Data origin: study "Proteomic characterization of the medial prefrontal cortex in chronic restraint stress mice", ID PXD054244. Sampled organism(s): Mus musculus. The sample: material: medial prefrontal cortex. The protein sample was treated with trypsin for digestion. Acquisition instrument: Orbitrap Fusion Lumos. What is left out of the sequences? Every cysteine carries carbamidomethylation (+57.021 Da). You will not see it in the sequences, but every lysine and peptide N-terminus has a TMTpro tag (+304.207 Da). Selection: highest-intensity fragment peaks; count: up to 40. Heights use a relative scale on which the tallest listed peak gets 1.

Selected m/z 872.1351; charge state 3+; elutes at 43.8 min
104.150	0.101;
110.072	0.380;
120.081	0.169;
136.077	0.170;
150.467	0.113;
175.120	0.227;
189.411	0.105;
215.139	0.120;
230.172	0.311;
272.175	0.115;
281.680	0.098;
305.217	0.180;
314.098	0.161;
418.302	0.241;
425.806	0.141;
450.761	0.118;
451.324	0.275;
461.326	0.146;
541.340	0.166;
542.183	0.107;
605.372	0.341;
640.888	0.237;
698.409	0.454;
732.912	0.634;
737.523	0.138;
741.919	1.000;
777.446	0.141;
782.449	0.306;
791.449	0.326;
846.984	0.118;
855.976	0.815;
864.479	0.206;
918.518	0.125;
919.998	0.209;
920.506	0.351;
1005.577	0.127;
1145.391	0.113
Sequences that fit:
1) KLACQADSVEQVDDTILT (secure, 99%)
Chemical formula: C99[13C]14H190N24[15N]4O39S
Cleavages seen: 11 of 17
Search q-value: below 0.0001
Fragment ions: 215.14 is y2-H2O, 305.22 is intact tag, 425.81 is b2 2+, 461.33 is b3 2+, 541.34 is b4 2+, 605.37 is b5 2+, 640.89 is b6 2+, 698.41 is b7 2+, 732.91 is b8-H2O 2+, 737.52 is b1, 741.92 is b8 2+, 782.45 is b9-H2O 2+, 791.45 is b9 2+, 855.98 is b10 2+, 920.00 is b11 2+, 920.51 is b11 2+ isotope